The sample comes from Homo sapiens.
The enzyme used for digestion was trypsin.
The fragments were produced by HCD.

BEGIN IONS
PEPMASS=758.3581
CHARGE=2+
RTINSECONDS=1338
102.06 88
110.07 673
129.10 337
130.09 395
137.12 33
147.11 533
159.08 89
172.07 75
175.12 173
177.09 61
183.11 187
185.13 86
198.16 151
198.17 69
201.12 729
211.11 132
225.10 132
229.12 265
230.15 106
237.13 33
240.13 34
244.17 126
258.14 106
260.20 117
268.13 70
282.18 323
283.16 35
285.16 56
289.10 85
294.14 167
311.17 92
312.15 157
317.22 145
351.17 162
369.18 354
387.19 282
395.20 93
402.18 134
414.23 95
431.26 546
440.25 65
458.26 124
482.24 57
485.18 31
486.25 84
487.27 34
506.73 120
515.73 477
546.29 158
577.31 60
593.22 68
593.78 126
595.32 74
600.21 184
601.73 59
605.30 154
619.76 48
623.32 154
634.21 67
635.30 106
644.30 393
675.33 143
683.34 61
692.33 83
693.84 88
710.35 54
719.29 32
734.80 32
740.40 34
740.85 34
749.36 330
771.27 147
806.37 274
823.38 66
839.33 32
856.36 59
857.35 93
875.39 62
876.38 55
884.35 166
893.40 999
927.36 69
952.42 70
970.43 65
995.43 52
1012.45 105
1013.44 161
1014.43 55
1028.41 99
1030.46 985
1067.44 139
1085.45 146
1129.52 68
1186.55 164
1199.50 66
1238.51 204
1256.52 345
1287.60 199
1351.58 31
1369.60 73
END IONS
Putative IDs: {"EVTGVHSMEDNGIK": "near certain"}
Mods: none
Elemental formula: C62H102N18O24S
Calculated mass: 1514.7035 Da
Precursor mass error: -1.2 ppm
Backbone bonds with an ion: 13 of 13
From protein: Forkhead box protein P2 (FOXP2, O15409)
Position in protein: 272-285
Organism: Homo sapiens
Neutral mass: 1514.702 Da
Peak annotations: 102.06 is a1; 110.07 is immonium H; 129.10 is y1-H2O; 130.09 is y1-NH3; 147.11 is y1; 159.08 is internal TG; 172.07 is internal NG; 201.12 is a2; 211.11 is b2-H2O; 225.10 is internal HS; 229.12 is b2; 237.13 is internal VH; 240.13 is internal VTG-H2O; 258.14 is internal VTG; 260.20 is y2; 285.16 is internal NGI; 312.15 is b3-H2O; 317.22 is y3; 369.18 is b4-H2O; 387.19 is b4; 395.20 is internal TGVH; 414.23 is y4-NH3; 431.26 is y4; 458.26 is a5; 485.18 is internal HSME; 486.25 is b5; 506.73 is y9-H2O++; 515.73 is y9++; 546.29 is y5; 593.78 is y11++; 595.32 is a6; 605.30 is b6-H2O; 619.76 is b12-H2O++; 623.32 is b6; 635.30 is y12-H2O++; 644.30 is y12++; 675.33 is y6; 692.33 is b7-H2O; 693.84 is y13++; 710.35 is b7; 749.36 is p-H2O++; 806.37 is y7; 823.38 is b8-H2O; 875.39 is y8-H2O; 876.38 is y8-NH3; 893.40 is y8; 952.42 is b9-H2O; 970.43 is b9; 1012.45 is y9-H2O; 1013.44 is y9-NH3; 1030.46 is y9; 1067.44 is b10-H2O; 1085.45 is b10; 1129.52 is y10; 1186.55 is y11; 1199.50 is b11; 1238.51 is b12-H2O; 1256.52 is b12; 1287.60 is y12; 1369.60 is b13